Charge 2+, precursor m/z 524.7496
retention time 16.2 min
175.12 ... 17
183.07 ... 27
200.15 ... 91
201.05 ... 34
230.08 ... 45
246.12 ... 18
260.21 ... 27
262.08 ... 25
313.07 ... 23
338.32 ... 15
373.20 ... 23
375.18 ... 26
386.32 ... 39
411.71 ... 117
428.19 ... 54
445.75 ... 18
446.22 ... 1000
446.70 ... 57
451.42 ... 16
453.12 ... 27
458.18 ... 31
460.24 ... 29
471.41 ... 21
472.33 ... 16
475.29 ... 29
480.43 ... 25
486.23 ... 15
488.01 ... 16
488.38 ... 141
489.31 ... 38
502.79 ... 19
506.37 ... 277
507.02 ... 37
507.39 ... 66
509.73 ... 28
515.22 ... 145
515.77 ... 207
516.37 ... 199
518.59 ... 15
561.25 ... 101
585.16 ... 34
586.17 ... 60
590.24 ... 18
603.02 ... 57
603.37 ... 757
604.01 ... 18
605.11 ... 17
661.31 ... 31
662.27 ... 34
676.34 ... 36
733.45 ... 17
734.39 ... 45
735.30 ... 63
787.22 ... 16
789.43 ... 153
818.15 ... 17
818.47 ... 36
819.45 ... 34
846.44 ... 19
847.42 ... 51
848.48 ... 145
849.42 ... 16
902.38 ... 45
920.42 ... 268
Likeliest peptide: KMIDDPSDK
Probability correct: 99%
Mods: none
Molecular formula: C43H73N11O17S
Theoretical neutral mass: 1047.4907 Da
Error: -5.7 ppm
Bond coverage: 6 of 8
Stretches of unproven order: P6-S7, D8-K9
Peak identities:
- y2, 262.08
- y4, 446.22
- y5, 561.25
- y6, 676.34
- y7, 789.43
- y8, 920.42
- b2, 260.21
- b3, 373.20
- b4, 488.38
- b5, 603.37
- y4-H2O, 428.19
- b5-H2O, 585.16
- b5-NH3, 586.17
- a4, 460.24
- p-H2O(2+), 515.77
- b4 13C, 489.31

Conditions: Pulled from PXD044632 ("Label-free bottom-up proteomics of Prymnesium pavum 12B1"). Organism(s): Prymnesium parvum. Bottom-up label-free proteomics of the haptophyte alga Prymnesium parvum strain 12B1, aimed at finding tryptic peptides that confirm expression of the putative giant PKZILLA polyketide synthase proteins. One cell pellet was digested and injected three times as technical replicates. Conditions of this sample: strain: 12B1; material: lyophilized cell pellet; extract: tryptic peptides (urea/SDS lysate). The proteins underwent trypsin digestion. Setup: Orbitrap Fusion, CID. Fragment m/z values are accurate only to about 0.5.